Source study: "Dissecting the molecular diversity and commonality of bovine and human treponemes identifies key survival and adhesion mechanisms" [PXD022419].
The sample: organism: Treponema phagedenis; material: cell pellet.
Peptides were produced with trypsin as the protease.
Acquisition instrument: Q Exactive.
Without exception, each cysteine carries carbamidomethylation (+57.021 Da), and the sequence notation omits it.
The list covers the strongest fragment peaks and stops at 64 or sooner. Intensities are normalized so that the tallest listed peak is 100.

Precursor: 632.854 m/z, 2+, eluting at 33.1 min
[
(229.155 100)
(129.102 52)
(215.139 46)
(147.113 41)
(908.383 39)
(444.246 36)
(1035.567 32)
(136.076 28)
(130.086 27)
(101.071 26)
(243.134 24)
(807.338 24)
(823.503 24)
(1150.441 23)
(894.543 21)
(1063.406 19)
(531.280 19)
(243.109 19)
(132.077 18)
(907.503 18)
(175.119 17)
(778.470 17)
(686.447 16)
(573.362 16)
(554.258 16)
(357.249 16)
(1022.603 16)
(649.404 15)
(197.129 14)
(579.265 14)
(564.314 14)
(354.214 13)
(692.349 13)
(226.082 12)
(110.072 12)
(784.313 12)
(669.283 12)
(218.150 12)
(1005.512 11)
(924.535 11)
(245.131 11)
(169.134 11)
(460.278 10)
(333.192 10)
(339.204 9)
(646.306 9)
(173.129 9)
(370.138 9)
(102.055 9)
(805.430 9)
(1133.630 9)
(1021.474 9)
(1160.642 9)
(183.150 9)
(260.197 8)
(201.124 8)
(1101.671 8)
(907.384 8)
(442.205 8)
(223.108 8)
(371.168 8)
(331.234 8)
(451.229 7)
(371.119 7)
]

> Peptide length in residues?
A total of 11 residues.

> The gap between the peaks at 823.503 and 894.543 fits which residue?
Gap of 71.040 observed, consistent with residue mass 71.037 for alanine (A).

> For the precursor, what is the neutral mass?
In daltons, 1263.693, from (m/z − 1.00728) × 2.

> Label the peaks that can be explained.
{"147.113": "y1 +K", "260.197": "y2 +L", "331.234": "y3 +A", "460.278": "y4 +E", "573.362": "y5 +I", "686.447": "y6 +I", "823.503": "y7 +H", "894.543": "y8 +A", "1022.603": "y9 +Q", "243.109": "b2 +NQ", "371.168": "b3 +Q", "442.205": "b4 +A", "579.265": "b5 +H", "692.349": "b6 +I", "805.430": "b7 +I", "1005.512": "b9 +EA", "129.102": "y1-H2O", "130.086": "y1-NH3", "1133.630": "y10-NH3", "226.082": "b2-NH3", "101.071": "imm. Q", "102.055": "imm. E", "110.072": "imm. H"}

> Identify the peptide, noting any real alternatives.
NQQAHIIEALK, probability 99%
Probable second peptide in the scan: ELLTCDSPEAK (2+, m/z 631.80): y2 218.150, b2 243.134, y4 444.246, y5 531.280, y6 646.306, y8 907.384